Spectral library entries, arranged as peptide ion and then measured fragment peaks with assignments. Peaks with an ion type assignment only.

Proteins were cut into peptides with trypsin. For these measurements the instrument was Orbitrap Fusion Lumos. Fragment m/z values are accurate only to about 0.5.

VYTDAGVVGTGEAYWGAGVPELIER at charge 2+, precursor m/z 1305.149
Peak: 304.20, Intensity: 22 "y2"
Peak: 451.25, Intensity: 27 "a4"
Peak: 479.35, Intensity: 23 "b4"
Peak: 530.35, Intensity: 50 "y4"
Peak: 550.30, Intensity: 25 "b5"
Peak: 579.28, Intensity: 49 "a6"
Peak: 589.27, Intensity: 89 "b6-18"
Peak: 607.32, Intensity: 118 "b6"
Peak: 642.44, Intensity: 26 "y5-17"
Peak: 678.44, Intensity: 67 "a7"
Peak: 688.35, Intensity: 76 "b7-18"
Peak: 706.37, Intensity: 152 "b7"
Peak: 739.46, Intensity: 49 "y6-17"
Peak: 756.46, Intensity: 611 "y6"
Peak: 787.42, Intensity: 44 "b8-18"
Peak: 805.51, Intensity: 57 "b8"
Peak: 855.55, Intensity: 45 "y7"
Peak: 862.48, Intensity: 24 "b9"
Peak: 912.58, Intensity: 193 "y8"
Peak: 945.52, Intensity: 35 "b10-18"
Peak: 963.43, Intensity: 27 "b10"
Peak: 983.62, Intensity: 81 "y9"
Peak: 1040.64, Intensity: 372 "y10"
Peak: 1202.54, Intensity: 25 "b13-18"
Peak: 1226.70, Intensity: 343 "y11"
Peak: 1365.72, Intensity: 26 "b14-18"
Peak: 1389.78, Intensity: 229 "y12"
Peak: 1460.81, Intensity: 263 "y13"
Peak: 1589.84, Intensity: 82 "y14"
Peak: 1646.87, Intensity: 345 "y15"
Peak: 1747.92, Intensity: 186 "y16"
Peak: 1786.90, Intensity: 64 "y17-18"
Peak: 1804.96, Intensity: 999 "y17"
Peak: 1886.11, Intensity: 66 "y18-18"
Peak: 1904.00, Intensity: 630 "y18"
P(correct): 99%

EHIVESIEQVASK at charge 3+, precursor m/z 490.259
Peak: 234.16, Intensity: 101 "y2"
Peak: 240.13, Intensity: 62 "b4^2"
Peak: 249.12, Intensity: 87 "b2-18"
Peak: 267.14, Intensity: 147 "b2"
Peak: 305.15, Intensity: 209 "y3"
Peak: 362.18, Intensity: 81 "b3-18"
Peak: 380.20, Intensity: 286 "b3"
Peak: 386.19, Intensity: 37 "y4-18"
Peak: 404.31, Intensity: 210 "y4"
Peak: 461.23, Intensity: 72 "b4-18"
Peak: 469.33, Intensity: 53 "b8^2"
Peak: 479.35, Intensity: 168 "b4"
Peak: 514.32, Intensity: 54 "y5-18"
Peak: 515.30, Intensity: 163 "y5-17"
Peak: 532.36, Intensity: 299 "y5"
Peak: 590.28, Intensity: 70 "b5-18"
Peak: 608.38, Intensity: 219 "b5"
Peak: 643.36, Intensity: 287 "y6-18"
Peak: 644.25, Intensity: 39 "y6-18 M+1"
Peak: 661.36, Intensity: 999 "y6"
Peak: 677.38, Intensity: 522 "b6-18"
Peak: 695.36, Intensity: 544 "b6"
Peak: 774.46, Intensity: 103 "y7"
Peak: 790.47, Intensity: 205 "b7-18"
Peak: 808.49, Intensity: 76 "b7"
Peak: 861.52, Intensity: 103 "y8"
Peak: 937.57, Intensity: 76 "b8"
Peak: 1065.55, Intensity: 73 "b9"
P(correct): 99%

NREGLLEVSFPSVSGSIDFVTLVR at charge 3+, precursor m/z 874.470
Peak: 488.43, Intensity: 74 "y4"
Peak: 490.94, Intensity: 85 "b9-18^2"
Peak: 570.38, Intensity: 63 "b5"
Peak: 587.47, Intensity: 74 "y5"
Peak: 655.43, Intensity: 53 "a6"
Peak: 683.49, Intensity: 139 "b6"
Peak: 734.55, Intensity: 225 "y6"
Peak: 739.18, Intensity: 249 "y14^2"
Peak: 812.53, Intensity: 360 "b7 or y15^2"
Peak: 849.56, Intensity: 370 "y7"
Peak: 896.58, Intensity: 154 "y17-18^2"
Peak: 911.54, Intensity: 197 "b8"
Peak: 962.63, Intensity: 185 "y8"
Peak: 980.62, Intensity: 344 "b9-18"
Peak: 998.58, Intensity: 338 "b9"
Peak: 1049.69, Intensity: 197 "y9"
Peak: 1106.70, Intensity: 539 "y10"
Peak: 1117.68, Intensity: 435 "a10 or b21^2"
Peak: 1127.61, Intensity: 81 "b10-18"
Peak: 1145.66, Intensity: 869 "b10"
Peak: 1175.70, Intensity: 79 "y11-18"
Peak: 1193.69, Intensity: 999 "y11"
Peak: 1292.77, Intensity: 245 "y12"
Peak: 1311.68, Intensity: 104 "b12-18"
Peak: 1329.75, Intensity: 90 "b12"
Peak: 1379.82, Intensity: 259 "y13"
Peak: 1428.85, Intensity: 65 "b13"
Peak: 1458.87, Intensity: 92 "y14-18"
Peak: 1476.83, Intensity: 856 "y14"
P(correct): 99%

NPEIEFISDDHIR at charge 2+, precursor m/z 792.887
Peak: 212.22, Intensity: 134 "b2"
Peak: 324.18, Intensity: 129 "b3-17"
Peak: 341.25, Intensity: 224 "b3"
Peak: 425.38, Intensity: 142 "y3"
Peak: 437.21, Intensity: 75 "b4-17"
Peak: 454.30, Intensity: 89 "b4"
Peak: 540.33, Intensity: 146 "y4"
Peak: 583.41, Intensity: 122 "b5"
Peak: 655.39, Intensity: 91 "y5"
Peak: 713.42, Intensity: 77 "b6-17"
Peak: 730.36, Intensity: 75 "b6"
Peak: 735.90, Intensity: 118 "y12^2"
Peak: 742.43, Intensity: 409 "y6"
Peak: 825.49, Intensity: 64 "b7-18"
Peak: 855.54, Intensity: 352 "y7"
Peak: 930.62, Intensity: 69 "b8"
Peak: 984.57, Intensity: 64 "y8-18"
Peak: 1002.59, Intensity: 602 "y8"
Peak: 1113.64, Intensity: 163 "y9-18"
Peak: 1131.61, Intensity: 999 "y9"
Peak: 1226.67, Intensity: 69 "y10-18"
Peak: 1244.69, Intensity: 576 "y10"
Peak: 1355.75, Intensity: 76 "y11-18"
Peak: 1373.71, Intensity: 175 "y11"
P(correct): 99%